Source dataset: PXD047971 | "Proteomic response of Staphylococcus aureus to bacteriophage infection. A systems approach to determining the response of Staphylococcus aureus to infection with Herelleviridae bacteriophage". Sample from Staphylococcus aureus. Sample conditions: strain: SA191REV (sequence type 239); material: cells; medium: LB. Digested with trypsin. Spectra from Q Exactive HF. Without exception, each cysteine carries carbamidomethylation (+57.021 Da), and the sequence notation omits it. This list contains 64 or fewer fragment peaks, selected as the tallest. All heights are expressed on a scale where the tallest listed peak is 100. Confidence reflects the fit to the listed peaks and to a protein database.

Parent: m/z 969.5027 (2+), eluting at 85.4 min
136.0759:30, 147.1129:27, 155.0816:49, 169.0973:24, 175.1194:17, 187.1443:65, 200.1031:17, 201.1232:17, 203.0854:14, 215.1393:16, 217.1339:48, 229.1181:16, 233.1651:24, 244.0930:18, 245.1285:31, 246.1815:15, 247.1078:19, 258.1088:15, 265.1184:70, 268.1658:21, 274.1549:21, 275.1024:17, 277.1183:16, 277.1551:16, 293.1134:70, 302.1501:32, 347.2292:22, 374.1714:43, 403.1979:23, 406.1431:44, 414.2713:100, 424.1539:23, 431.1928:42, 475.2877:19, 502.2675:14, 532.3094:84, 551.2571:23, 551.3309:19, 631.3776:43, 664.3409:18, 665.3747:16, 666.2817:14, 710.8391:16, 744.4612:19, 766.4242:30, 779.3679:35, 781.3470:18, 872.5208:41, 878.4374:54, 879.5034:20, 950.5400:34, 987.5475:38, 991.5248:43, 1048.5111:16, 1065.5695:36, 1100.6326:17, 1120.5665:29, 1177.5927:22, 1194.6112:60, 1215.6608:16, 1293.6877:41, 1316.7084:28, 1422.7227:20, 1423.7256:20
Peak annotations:
- 147.1129: y1
- 187.1443: a2
- 215.1393: b2
- 246.1815: y2
- 268.1658: internal IGP
- 302.1501: internal GPF
- 374.1714: internal PFE
- 414.2713: y4
- 431.1928: internal GPFE
- 551.3309: y5
- 665.3747: y6
- 766.4242: y7
- 879.5034: y8
- 950.5400: y9
- 1065.5695: y10
- 1177.5927: y11-NH3
- 1194.6112: y11
- 1293.6877: y12
- 1422.7227: y13
- 1423.7256: y13+i
Best match: TIGPFEVEDALTNHPAVK
Confidence in the match: secure, 99%
PTMs: none
Chemical formula: C87H136N22O28
Calculated mass: 1936.9894 Da
Bond coverage: 13 of 17
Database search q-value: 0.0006
Neutral mass: 1936.991 Da
Termini: one end was not made by the enzyme
Residues the ladder does not order: T1-I2, G3-F5, P15-A16